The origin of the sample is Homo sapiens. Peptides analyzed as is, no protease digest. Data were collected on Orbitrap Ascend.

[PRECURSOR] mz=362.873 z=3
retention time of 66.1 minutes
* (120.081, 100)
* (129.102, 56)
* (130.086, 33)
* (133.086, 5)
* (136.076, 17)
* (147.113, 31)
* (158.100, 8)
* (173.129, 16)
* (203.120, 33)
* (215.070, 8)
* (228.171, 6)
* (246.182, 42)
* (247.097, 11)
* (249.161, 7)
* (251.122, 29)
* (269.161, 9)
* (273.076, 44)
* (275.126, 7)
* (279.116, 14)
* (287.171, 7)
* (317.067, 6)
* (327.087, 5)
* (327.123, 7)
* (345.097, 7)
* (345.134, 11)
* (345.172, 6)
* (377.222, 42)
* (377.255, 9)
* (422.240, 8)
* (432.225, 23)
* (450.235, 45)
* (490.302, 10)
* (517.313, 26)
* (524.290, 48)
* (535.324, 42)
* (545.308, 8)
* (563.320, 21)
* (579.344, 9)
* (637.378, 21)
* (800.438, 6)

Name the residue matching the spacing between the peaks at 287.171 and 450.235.
Taking the difference yields 163.064, in agreement with tyrosine (Y), residue mass 163.063.

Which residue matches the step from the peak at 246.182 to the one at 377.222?
The interval measures 131.040 and matches methionine (M), residue mass 131.040.

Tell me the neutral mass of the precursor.
1085.597 Da = 3 × (m/z − 1.00728).

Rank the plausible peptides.
GTKYIFMVK, very strong, 99%

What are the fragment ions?
* 120.081 = imm(F)
* 129.102 = y1-H2O
* 130.086 = y1-NH3
* 136.076 = imm(Y)
* 147.113 = y1
* 228.171 = y2-H2O
* 246.182 = y2
* 251.122 = internal FM-CO
* 269.161 = b3-H2O
* 279.116 = internal FM
* 287.171 = b3
* 377.222 = y3
* 422.240 = a4
* 432.225 = b4-H2O
* 450.235 = b4
* 524.290 = y4
* 535.324 = a5
* 545.308 = b5-H2O
* 563.320 = b5
* 637.378 = y5
* 800.438 = y6

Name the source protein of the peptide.
E3 ubiquitin-protein ligase Midline-1 (MID1, O15344), residues 456 to 464.

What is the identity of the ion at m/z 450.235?
The ion at m/z 450.235 is b4, corresponding to the first 4 residues (GTKY), charge 1+.